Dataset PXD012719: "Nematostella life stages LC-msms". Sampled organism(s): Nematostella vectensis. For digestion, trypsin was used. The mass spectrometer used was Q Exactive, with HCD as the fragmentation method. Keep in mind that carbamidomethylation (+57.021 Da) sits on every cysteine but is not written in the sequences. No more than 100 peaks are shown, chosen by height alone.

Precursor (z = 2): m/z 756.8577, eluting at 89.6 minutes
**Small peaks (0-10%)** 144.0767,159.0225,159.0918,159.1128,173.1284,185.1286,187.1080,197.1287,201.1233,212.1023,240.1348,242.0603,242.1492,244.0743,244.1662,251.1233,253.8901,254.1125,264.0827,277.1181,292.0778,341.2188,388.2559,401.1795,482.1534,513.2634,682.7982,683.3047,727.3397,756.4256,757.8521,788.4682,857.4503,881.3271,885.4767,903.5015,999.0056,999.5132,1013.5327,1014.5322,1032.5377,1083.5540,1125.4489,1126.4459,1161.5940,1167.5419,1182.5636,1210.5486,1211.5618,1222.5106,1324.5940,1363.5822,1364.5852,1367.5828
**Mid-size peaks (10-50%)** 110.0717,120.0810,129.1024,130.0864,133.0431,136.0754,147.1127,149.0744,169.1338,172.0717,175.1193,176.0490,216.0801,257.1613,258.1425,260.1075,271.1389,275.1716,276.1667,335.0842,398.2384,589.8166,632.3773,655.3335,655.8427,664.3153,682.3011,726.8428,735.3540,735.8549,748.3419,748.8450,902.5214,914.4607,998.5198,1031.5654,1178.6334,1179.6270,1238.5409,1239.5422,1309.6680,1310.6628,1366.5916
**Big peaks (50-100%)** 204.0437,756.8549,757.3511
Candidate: [+43.0058]-CMFENRPFLQK, probability 90%
Calculated monoisotopic mass: 1511.7013 Da
Backbone bonds with an ion: 9 of 10
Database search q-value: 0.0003
Protein match: Uncharacterized protein (NEMVEDRAFT_v1g244734, A7SEN9)
Organism: Nematostella vectensis
Observed mass: 1511.701 Da
Stretches of unproven order: P7-F8
Ion assignments:
  120.08 imm(F)
  129.10 y1-H2O+
  130.09 y1-NH3+
  133.04 imm(C(cam))
  147.11 y1+
  176.05 a1+
  204.04 b1+
  242.15 int(LQ)
  257.16 y2-H2O+
  258.14 y2-NH3+
  275.17 y2+
  277.12 int(FE)
  335.08 b2+
  388.26 y3+
  482.15 b3+
  589.82 y9++
  632.38 y5+
  655.33 y10++
  748.34 parent-NH3++
  748.85 parent-NH3++ M+1
  756.85 parent++
  757.35 parent++ M+1
  757.85 parent++ M+2
  788.47 y6+
  881.33 b6+
  902.52 y7+
  1014.53 y8-NH3+
  1031.57 y8+
  1125.45 b8+
  1126.45 b8+ M+1
  1161.59 y9-NH3+
  1178.63 y9+
  1179.63 y9+ M+1
  1210.55 a9+
  1211.56 a9+ M+1
  1238.54 b9+
  1239.54 b9+ M+1
  1309.67 y10+
  1310.66 y10+ M+1
  1366.59 b10+